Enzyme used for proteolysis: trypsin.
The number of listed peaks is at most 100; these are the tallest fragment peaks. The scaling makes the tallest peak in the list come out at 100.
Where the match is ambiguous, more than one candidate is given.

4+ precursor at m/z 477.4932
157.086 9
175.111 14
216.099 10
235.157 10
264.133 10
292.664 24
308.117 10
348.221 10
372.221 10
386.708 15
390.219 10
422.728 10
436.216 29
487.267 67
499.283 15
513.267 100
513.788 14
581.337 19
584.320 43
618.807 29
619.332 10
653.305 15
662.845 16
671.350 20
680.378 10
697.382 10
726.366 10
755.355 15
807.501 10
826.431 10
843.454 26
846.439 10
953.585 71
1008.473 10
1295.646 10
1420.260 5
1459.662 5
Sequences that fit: {"GRREESGVPGPNSPPTNR": 0.90}
Mods: none; Formula: C77H127N29O28; Intensity explained: 54%; Measured neutral mass: 1905.944 Da
Fragment matches:
- y3, 390.219
- y4, 487.267
- y5, 584.320
- y5^2+, 292.664
- y6, 671.350
- b4, 499.283
- b8^2+, 436.216
- b10^2+, 513.267
- b12^2+, 618.807
- b7-NH3, 755.355
- b10-NH3, 1008.473
- b13-H2O^2+, 653.305
- int(TN), 216.099